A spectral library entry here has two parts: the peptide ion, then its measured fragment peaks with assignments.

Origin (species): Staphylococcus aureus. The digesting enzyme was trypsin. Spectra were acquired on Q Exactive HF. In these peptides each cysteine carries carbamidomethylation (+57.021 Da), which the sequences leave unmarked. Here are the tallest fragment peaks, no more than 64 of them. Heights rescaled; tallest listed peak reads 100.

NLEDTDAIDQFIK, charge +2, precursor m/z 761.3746
110.072 7
120.081 11 imm(F)
129.102 8 y1-H2O
130.086 9 y1-NH3
136.076 6
138.091 7
141.102 11
147.113 16 y1
155.118 21
159.092 4
173.128 3
183.113 28
185.129 3 AI internal
199.072 4 DT-H2O internal
200.140 100 a2
201.124 6 ID-CO internal
211.108 14 b2-NH3
213.622 4
215.139 4 LE-CO internal
217.082 7 DT internal
227.067 4 ED-H2O internal
228.134 29 b2
229.119 4 ID internal
233.129 3
233.165 5
243.134 5 LE internal
244.093 13 DQ internal
245.077 4 ED internal
260.197 9 y2
276.134 3 QF internal
288.119 5 TDA internal
298.140 9
300.156 4 DAI internal
314.098 3 DTD-H2O internal
322.140 3
328.113 4
332.109 5 DTD internal
340.150 6 b3-NH3
357.177 17 b3
368.145 3
389.218 3 QFI internal
391.161 11 DQF internal
403.146 12 DTDA internal
407.266 12 y3
425.130 4
428.215 3 AIDQ internal
443.141 7
504.246 5 IDQF internal
514.178 7
516.230 6
517.313 5 y4-H2O
518.297 11 y4-NH3
532.189 7
535.324 14 y4
575.282 3
627.262 3
645.274 3
650.351 18 y5
763.435 9 y6
834.473 11 y7
949.500 6 y8
1050.546 6 y9
1165.574 7 y10
1294.616 6 y11
Match probability: 0.99

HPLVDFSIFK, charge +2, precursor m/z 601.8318
84.045 13
84.081 33 imm(K-NH3)
86.097 98 imm(L/I)
93.045 8
101.071 5
102.055 13
103.055 4
104.053 10
110.072 100 imm(H)
120.081 73 imm(F)
129.102 46 y1-H2O
130.086 27 y1-NH3
136.076 15
143.118 7
147.113 40 y1
155.118 5
171.113 6
173.129 45 SI-CO internal
175.119 11
183.113 7 SI-H2O internal
183.149 26 PL-CO internal
185.165 8 LV-CO internal
199.108 6
199.181 7
201.123 18 SI internal
203.121 9
211.144 18 PL internal
213.160 5 LV internal
215.139 7
227.103 9
227.175 12
228.134 4
229.118 12
233.165 11 IF-CO internal
235.119 38 b2
245.077 5
248.161 21
261.160 11 IF internal
276.171 5 y2-H2O
277.118 14
294.181 27 y2
303.547 6
310.212 5 PLV internal
328.150 8
330.194 21 b3-H2O
332.125 5
359.193 6
376.187 6
390.202 9
425.239 13 PLVD internal
445.208 5
474.256 41
515.159 7
544.280 6
573.324 8
628.244 9
641.366 5 y5
704.366 6
756.394 5 y6
760.379 8
778.390 13 b7-H2O
855.456 6 y7
863.477 7
968.544 5 y8
Match probability: 0.99

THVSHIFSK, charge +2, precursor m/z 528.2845
74.061 4 a1
84.045 9
84.081 43 imm(K-NH3)
86.097 37 imm(L/I)
101.071 8
102.055 4
110.072 21 imm(H)
120.081 5 imm(F)
129.103 100 y1-H2O
130.086 16 y1-NH3
136.076 13
147.113 24 y1
158.093 7
165.055 4
166.061 6
167.093 6
171.113 4
175.119 28
182.081 7
183.149 3
186.087 4
195.088 9
198.124 4
199.181 8
204.135 12
211.144 5
214.155 6
216.135 12 y2-H2O
221.103 5 b2-H2O
222.088 3
224.140 5
225.098 5
227.176 11
234.145 7 y2
239.114 18 b2
242.150 8
249.099 4
251.151 7
253.094 4
257.161 5
258.145 9
267.134 5
270.181 4
271.177 11
275.171 4
279.134 5
288.203 5
303.203 17
324.167 6 HVS internal
325.187 16
338.183 8 b3
358.172 5
381.214 4 y3
388.256 4
410.277 4
437.251 4 VSHI internal
438.273 7
494.307 5
497.283 6
502.298 5
511.335 17
512.320 12
566.330 4
712.435 21
Match probability: 0.99